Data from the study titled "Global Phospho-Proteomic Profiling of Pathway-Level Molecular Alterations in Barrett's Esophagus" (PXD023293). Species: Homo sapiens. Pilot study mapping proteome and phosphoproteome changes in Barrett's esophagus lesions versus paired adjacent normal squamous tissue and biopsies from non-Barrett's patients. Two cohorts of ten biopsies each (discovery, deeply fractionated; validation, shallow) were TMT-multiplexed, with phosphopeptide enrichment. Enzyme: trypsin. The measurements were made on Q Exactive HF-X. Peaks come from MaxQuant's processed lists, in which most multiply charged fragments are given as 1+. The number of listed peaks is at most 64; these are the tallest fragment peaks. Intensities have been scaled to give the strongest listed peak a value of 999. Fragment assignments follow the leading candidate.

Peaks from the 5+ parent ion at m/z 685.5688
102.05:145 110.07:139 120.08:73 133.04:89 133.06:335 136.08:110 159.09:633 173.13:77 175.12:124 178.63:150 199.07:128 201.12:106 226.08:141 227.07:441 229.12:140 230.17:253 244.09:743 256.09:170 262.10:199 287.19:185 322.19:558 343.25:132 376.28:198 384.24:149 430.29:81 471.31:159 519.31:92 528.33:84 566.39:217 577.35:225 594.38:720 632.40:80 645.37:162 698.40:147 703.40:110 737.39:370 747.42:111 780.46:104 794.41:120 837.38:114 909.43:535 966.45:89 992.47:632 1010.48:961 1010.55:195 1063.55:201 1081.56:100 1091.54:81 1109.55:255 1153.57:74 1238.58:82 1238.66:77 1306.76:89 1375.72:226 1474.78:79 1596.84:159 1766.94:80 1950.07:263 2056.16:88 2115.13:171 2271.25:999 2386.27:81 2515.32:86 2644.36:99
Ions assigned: 175.12: y1; 322.19: y2; 1010.55: y6; 1238.66: y8; 1375.72: y9; 1474.78: y10; 2271.25: y16; 2386.27: y17; 2515.32: y18; 2644.36: y19; 287.19: b1; 384.24: b2; 594.38: b4; 780.46: b5; 1153.57: b8; 566.39: a4; 698.40: internal PGAK[TMT6plex]D; 102.05: immonium E; 110.07: immonium H; 120.08: immonium F; 159.09: immonium W; 230.17: whole tag
Match: [TMT6plex]-GPPLWEEDPGAK[TMT6plex]DVVHLDSEK[TMT6plex]DFR
Chance of being right: 0.99
Modified residues: a TMT 6/10/11-plex tag on the N-terminus, a TMT 6/10/11-plex tag on K12 and a TMT 6/10/11-plex tag on K21; Chemical formula: C146[13C]12H242N35[15N]3O46; Share of listed intensity explained: 38%; Precursor neutral mass: 3422.808 Da